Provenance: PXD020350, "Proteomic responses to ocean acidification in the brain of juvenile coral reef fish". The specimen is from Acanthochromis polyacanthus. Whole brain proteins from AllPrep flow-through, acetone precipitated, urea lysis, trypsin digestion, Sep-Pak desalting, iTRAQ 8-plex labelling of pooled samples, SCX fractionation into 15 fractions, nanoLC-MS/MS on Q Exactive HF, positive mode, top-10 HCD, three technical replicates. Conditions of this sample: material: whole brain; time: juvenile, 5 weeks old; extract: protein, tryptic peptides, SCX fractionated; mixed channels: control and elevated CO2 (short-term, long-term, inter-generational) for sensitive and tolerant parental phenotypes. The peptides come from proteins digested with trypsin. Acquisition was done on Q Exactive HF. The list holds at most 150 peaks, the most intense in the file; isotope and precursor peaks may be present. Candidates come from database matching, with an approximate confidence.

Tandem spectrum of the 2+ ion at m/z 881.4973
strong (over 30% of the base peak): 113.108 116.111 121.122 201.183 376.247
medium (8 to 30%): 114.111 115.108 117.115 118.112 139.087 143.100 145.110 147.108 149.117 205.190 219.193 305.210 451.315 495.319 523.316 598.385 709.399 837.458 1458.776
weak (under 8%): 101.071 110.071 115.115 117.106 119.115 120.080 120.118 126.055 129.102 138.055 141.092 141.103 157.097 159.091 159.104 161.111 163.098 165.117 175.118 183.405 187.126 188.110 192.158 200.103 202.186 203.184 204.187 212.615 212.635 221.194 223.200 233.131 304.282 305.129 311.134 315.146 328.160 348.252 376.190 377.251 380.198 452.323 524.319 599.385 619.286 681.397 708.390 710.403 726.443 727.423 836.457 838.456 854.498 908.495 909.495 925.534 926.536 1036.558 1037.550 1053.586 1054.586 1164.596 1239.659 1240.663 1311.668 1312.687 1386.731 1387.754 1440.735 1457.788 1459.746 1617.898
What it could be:
* (+304.21)-AFWQAQQFK(+304.21) (almost certain)
Elemental formula: C70[13C]14H124N20[15N]2O19
Calculated monoisotopic mass: 1760.9823 Da
Error: -1.3 ppm
Bonds covered: 8 of 8
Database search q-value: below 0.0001
Peaks accounted for: immonium Q (101.071), tag reporter (113.108), tag reporter (114.111), tag reporter (115.108), tag reporter (115.115), tag reporter (116.111), tag reporter (117.106), tag reporter (117.115), tag reporter (118.112), tag reporter (119.115), tag reporter (120.118), tag reporter (121.122), immonium W (159.091), int(QA) (200.103), whole tag (305.210), int(WQ) (315.146), int(QAQ) (328.160), a1 (348.252), b1 (376.247), b1 13C (377.251), y1 (451.315), y1 13C (452.323), a2 (495.319), b2 (523.316), b2 13C (524.319), y2 (598.385), y2 13C (599.385), a3 (681.397), b3 (709.399), b3 13C (710.403), y3 (726.443), b4 (837.458), b4 13C (838.456), y4 (854.498), b5 (908.495), b5 13C (909.495), y5 (925.534), y5 13C (926.536), b6 (1036.558), y6 (1053.586), y6 13C (1054.586), b7 (1164.596), y7 (1239.659), y7 13C (1240.663), b8 (1311.668), y8 (1386.731)